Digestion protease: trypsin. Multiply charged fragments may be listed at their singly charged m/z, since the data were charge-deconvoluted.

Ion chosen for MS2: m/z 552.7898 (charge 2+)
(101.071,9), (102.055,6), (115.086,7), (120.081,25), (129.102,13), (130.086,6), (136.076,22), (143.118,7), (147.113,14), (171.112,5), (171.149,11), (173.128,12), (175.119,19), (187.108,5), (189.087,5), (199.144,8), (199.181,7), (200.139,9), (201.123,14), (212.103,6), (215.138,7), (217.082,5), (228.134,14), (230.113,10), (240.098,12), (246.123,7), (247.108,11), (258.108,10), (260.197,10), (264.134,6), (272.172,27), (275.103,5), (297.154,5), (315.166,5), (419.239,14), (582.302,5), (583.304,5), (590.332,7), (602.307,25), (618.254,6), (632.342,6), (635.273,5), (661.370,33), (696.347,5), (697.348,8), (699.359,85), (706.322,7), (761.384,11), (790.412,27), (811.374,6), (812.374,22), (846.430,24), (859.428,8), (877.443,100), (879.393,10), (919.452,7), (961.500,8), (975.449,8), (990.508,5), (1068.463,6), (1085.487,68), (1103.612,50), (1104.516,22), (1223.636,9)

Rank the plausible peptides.
GGISEAC(cam)AVLK
Reliability: 99%
Could also be: none close

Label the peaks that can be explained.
{"877.443": "y8", "661.370": "y6", "790.412": "y7", "147.113": "y1", "228.134": "b3", "129.102": "y1-H2O", "260.197": "y2", "200.139": "a3", "859.428": "y8-H2O", "590.332": "y5", "130.086": "y1-NH3", "102.055": "E immonium", "315.166": "b4", "297.154": "b4-H2O"}

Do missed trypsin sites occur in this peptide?
Zero missed sites.